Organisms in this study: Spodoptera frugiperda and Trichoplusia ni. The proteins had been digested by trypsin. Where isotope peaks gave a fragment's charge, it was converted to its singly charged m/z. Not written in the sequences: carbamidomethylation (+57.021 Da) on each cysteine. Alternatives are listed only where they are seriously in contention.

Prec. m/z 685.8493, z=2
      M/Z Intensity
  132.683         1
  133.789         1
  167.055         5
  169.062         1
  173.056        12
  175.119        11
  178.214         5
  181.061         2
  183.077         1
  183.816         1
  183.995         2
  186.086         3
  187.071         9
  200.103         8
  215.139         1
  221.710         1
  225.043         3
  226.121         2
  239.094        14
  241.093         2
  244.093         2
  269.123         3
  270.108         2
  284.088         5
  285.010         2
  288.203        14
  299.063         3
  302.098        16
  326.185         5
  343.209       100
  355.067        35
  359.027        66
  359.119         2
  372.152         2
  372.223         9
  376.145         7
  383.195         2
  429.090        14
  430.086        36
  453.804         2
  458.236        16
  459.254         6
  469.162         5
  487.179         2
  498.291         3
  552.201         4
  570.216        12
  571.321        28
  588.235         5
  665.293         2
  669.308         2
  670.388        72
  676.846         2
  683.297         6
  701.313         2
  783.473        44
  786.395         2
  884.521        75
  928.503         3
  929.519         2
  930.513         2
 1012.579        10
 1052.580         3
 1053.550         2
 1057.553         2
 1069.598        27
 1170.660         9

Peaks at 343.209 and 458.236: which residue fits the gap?
The gap amounts to 115.027; the matching residue is aspartate (D) at residue mass 115.027.

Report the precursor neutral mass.
The neutral mass is 1369.684 Da, from (m/z − 1.00728) × 2.

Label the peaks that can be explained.
y3+ (343.21), y8+ (884.52), y6+ (670.39), y7+ (783.47), y5+ (571.32), y10+ (1069.60), y4+ (458.24), b3+ (302.10), b6-H2O+ (570.22), b2+ (173.06), y1+ (175.12), y9+ (1012.58), int. GE (187.07), b7-H2O+ (683.30), y3-NH3+ (326.19), b3-H2O+ (284.09), int. GQ (186.09), y10-NH3+ (1052.58), b7+ (701.31), b4+ (359.12), b5+ (487.18), parent-H2O++ (676.85), int. GEG (244.09), int. GEGQ (372.15), int. TI (215.14), int. GE-H2O (169.06)

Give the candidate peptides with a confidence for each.
DGEGQTIVLDPAR - 0.99

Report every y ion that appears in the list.
y1, y3, y4, y5, y6, y7, y8, y9 and y10.